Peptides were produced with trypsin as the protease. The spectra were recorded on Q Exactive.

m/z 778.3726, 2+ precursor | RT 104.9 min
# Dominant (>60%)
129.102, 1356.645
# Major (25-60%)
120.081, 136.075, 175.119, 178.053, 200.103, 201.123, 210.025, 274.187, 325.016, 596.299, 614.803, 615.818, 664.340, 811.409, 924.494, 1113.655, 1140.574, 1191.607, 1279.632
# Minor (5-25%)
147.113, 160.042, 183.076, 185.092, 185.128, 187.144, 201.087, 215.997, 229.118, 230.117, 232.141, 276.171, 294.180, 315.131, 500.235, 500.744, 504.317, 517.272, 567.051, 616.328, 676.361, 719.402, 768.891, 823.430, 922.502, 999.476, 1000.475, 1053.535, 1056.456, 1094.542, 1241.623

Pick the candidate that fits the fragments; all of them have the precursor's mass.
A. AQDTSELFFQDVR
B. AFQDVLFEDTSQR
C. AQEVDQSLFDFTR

A. Matches (b and y ions) = 12 for A, 2 for B and 4 for C.

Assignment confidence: 99%
Fragment assignments:
1356.65	y11
811.41	y6
274.19	y2
120.08	imm. F
924.49	y7
200.10	b2
1140.57	y9
664.34	y5
175.12	y1
183.08	b2-NH3
315.13	b3
1053.54	y8
517.27	y4
1241.62	y10